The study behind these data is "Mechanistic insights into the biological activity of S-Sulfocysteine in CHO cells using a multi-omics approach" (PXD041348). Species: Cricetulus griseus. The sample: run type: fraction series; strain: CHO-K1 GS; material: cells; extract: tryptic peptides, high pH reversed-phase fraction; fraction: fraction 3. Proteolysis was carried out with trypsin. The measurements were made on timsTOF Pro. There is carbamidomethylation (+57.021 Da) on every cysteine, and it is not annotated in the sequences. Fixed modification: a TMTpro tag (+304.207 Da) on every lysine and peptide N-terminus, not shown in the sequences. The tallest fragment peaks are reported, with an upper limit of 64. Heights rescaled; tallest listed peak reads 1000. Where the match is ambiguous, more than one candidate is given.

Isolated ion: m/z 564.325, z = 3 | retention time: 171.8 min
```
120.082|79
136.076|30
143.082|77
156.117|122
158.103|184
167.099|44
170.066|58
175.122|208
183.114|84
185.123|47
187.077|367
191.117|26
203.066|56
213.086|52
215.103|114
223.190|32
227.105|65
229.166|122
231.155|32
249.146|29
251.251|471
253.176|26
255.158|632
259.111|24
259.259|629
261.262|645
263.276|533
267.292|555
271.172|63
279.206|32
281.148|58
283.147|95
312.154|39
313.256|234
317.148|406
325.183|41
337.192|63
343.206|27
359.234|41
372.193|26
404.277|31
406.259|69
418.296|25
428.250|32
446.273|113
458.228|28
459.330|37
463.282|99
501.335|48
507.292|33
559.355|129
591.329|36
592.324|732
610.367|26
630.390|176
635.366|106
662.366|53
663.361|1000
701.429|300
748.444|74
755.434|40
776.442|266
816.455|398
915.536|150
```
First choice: TGEAIVDAALSALR 99%
Mods: only the fixed ones | Chemical formula: C67[13C]7H128N18[15N]2O24 | Explained intensity: 33% | Protein: Protein disulfide-isomerase A6 (Pdia6, A0A8C2MCQ6) | Location: 124-137 | Protein's organism: Cricetulus griseus
Fragment ions: b4 663.361; b3 592.324; y8 816.455; y7 701.429; b5 776.442; y6 630.390; y5 559.355; y4 446.273; a4 635.366; b2 463.282; b1 406.259; y2-NH3 271.172; y3 359.234